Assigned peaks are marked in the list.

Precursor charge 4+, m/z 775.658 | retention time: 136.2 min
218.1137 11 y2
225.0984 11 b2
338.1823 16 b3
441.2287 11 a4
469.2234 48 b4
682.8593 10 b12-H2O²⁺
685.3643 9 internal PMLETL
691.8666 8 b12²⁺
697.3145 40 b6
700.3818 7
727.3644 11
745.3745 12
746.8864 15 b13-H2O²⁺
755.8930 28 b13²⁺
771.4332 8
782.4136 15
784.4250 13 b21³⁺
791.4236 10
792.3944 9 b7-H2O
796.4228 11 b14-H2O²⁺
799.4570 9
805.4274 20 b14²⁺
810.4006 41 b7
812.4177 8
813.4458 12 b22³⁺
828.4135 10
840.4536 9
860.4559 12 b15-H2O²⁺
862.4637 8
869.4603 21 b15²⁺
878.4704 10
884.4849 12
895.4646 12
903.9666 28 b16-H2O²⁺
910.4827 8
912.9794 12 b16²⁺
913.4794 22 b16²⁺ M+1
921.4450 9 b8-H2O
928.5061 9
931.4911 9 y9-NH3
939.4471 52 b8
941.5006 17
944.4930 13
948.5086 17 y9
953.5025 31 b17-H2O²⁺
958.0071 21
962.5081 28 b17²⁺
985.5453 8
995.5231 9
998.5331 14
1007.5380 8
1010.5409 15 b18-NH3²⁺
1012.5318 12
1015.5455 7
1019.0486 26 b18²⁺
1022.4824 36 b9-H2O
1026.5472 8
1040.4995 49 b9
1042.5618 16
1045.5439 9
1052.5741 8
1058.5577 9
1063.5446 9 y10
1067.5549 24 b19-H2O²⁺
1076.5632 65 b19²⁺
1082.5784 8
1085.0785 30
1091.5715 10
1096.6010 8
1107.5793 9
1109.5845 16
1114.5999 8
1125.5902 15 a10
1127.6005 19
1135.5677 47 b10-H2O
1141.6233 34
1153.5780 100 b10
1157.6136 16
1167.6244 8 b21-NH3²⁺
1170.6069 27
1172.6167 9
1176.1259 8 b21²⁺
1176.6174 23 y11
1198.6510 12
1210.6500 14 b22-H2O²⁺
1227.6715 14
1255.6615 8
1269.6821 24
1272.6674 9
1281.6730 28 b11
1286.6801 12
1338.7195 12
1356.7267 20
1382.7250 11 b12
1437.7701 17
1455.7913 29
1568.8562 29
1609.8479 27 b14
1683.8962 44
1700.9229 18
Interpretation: HSLMPMLETLKTQVQSVIDKASETLTAQ, high, 99%
Monoisotopic mass: 3098.5992 Da
Intensity explained: 58%
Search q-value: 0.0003
From protein: Apolipoprotein A-I (Apoa1, Q00623)
Protein positions: 237-264
Taxon: Mus musculus

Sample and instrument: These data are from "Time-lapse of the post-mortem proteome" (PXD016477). The sample was sourced from Mus musculus. This study follows the proteome of the mouse mandible (dentary) through post-mortem time to see which cellular pathways persist or change after death. Dentaries from adult male mice kept at 21 °C after death were collected at 1, 3, 6, 24, 96, 168 and 720 h post-mortem, with three or four dentaries per time point, and compared by label-free spectral counting. Recorded for this sample: strain: CBB6F1; material: mandible (dentary); genotype: wild type; treatment: post-mortem at 21 °C; time: 24 h post-mortem. Proteolysis: trypsin. Measured on Q Exactive.